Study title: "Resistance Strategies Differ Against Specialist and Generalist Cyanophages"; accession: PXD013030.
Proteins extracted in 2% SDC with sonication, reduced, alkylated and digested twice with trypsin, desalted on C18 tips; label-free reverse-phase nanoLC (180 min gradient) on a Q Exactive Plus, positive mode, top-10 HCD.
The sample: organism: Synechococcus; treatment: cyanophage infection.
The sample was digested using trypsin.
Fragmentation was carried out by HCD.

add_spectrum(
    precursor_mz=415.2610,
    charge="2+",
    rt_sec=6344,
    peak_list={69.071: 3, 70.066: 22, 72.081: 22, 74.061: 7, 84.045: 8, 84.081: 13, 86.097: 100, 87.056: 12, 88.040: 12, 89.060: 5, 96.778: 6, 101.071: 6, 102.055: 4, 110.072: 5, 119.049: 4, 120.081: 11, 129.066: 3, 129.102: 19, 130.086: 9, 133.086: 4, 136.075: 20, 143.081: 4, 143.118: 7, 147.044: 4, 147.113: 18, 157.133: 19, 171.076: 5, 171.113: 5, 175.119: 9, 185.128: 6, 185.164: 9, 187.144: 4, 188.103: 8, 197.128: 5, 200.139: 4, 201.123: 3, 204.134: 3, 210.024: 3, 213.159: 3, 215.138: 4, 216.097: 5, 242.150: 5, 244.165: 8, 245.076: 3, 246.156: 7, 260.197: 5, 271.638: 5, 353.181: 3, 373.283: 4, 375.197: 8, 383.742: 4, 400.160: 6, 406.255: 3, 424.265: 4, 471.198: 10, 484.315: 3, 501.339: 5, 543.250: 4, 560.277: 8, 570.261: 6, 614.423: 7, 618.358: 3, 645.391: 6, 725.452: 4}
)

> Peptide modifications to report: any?
No reportable modification.

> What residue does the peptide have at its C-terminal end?
Lysine (K)

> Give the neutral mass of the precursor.
Result 828.507 Da; calc: (m/z − 1.00728) × 2.

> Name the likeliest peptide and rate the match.
NTLQLIK [0.98]

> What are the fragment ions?
y1 147.113, y2 260.197, y3 373.283, y4 501.339, y5 614.423, b2 216.097, y1-H2O 129.102, y1-NH3 130.086, y4-NH3 484.315, a1 87.056, a2 188.103, parent-H2O²⁺ 406.255, T immonium 74.061, Q-NH3 immonium 84.045, K-NH3 immonium 84.081, L/I immonium 86.097, Q immonium 101.071
Probably co-isolated: DFHAVIGQEAR, charge 3, m/z 414.88; its peaks: y1 175.119, y2 246.156, y3 375.197, b3 400.160, b4 471.198, y5 560.277